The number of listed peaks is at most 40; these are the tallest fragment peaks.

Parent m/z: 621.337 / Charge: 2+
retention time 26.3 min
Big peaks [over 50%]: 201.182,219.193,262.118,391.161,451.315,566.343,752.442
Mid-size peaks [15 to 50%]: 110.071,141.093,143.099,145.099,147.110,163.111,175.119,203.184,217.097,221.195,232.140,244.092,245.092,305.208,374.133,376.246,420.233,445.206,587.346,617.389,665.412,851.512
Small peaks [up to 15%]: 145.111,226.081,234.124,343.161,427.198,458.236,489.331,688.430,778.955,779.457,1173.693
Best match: FNEVSVDK[+304.2054] 99%
PTMs: an iTRAQ 8-plex tag on K8 | Molecular formula: C48[13C]7H88N13[15N]O18 | Monoisotopic mass: 1240.6606 Da | Intensity explained: 45% | Cleavages seen: 6 of 7 | Precursor neutral mass: 1240.659 Da
Assignments: 226.081 (internal NE-H2O), 234.124 (a2), 244.092 (internal NE), 245.092 (b2-NH3), 262.118 (b2), 343.161 (internal NEV), 374.133 (b3-NH3), 391.161 (b3), 451.315 (y1), 566.343 (y2), 665.412 (y3), 752.442 (y4), 851.512 (y5)

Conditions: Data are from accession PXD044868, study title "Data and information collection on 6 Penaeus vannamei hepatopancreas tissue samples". The sample was obtained from Penaeus vannamei. Sample conditions: material: hepatopancreas; treatment: white spot syndrome virus infection; time: 12 h post infection. Cleaved with trypsin. Which instrument? Q Exactive HF.